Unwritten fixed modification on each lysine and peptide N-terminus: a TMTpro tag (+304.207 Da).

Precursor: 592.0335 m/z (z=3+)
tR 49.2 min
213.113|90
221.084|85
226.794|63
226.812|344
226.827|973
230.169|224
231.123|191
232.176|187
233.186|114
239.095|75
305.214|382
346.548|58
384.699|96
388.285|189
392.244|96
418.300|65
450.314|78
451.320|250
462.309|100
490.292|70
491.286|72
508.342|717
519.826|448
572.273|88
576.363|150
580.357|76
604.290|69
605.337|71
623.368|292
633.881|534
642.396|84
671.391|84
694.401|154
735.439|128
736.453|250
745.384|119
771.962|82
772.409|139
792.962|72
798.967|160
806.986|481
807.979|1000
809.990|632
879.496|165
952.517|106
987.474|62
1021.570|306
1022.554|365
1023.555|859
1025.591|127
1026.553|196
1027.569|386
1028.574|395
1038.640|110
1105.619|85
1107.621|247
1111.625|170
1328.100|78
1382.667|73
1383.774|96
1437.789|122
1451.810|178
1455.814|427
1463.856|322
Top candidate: SVKDLDGK
Confidence: 0.99
Other contenders: none in contention
PTMs: only the fixed ones; Theoretical neutral mass: 1773.0818 Da; Error: -1.8 ppm; Intensity explained: 24%; Bond coverage: 7 of 7; Observed mass: 1773.079 Da
Assignments: [(508.342, "y2"), (633.881, "b6++"), (519.826, "b4++"), (305.214, "cleaved tag"), (623.368, "y3"), (451.320, "y1"), (736.453, "y4"), (576.363, "b5++"), (1038.640, "b4"), (462.309, "b3++"), (392.244, "b1"), (642.396, "y6++")]

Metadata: Enzyme used for proteolysis: trypsin. Instrument of acquisition: Orbitrap Fusion Lumos.